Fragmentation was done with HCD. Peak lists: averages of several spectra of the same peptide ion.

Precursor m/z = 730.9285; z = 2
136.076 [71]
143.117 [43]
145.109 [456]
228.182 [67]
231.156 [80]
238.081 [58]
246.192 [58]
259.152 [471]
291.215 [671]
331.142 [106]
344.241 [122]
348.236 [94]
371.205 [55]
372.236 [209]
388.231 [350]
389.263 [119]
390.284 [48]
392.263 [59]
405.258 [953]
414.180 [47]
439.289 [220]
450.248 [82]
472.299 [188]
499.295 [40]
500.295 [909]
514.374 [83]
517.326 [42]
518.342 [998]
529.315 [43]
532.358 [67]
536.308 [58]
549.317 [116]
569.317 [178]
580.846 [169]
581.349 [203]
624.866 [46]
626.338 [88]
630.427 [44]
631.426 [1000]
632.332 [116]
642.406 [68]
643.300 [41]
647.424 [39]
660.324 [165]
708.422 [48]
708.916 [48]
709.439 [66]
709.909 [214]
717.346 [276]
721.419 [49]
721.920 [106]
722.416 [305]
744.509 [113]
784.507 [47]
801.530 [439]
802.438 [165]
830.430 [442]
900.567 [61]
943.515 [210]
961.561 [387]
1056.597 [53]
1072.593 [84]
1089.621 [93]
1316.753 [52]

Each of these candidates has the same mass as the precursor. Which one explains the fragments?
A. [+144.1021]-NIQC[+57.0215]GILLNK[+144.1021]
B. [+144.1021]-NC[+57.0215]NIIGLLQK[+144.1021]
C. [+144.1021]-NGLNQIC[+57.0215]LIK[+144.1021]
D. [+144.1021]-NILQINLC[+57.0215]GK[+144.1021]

A

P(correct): 0.99
Interpreted peaks:
y1 +K[+144.1021]	291.215
y2 +N	405.258
y3 +L	518.342
y4 +L	631.426
y5 +I	744.509
y6 +G	801.530
y7 +C[+57.0215]	961.561
y8 +Q	1089.621
b1 +[+144.1021]-N	259.152
b2 +I	372.236
b3 +Q	500.295
b4 +C[+57.0215]	660.324
b5 +G	717.346
b6 +I	830.430
b7 +L	943.515
b8 +L	1056.597
y2-NH3	388.231
y6-NH3	784.507
y8-NH3	1072.593
b4-NH3	643.300
a1	231.156
a2	344.241
a3	472.299
a4	632.332
a6	802.438
prec-H2O 2+	721.920
prec-NH3 2+	722.416
int(C[+57.0215]GI)	331.142
cleaved tag	145.109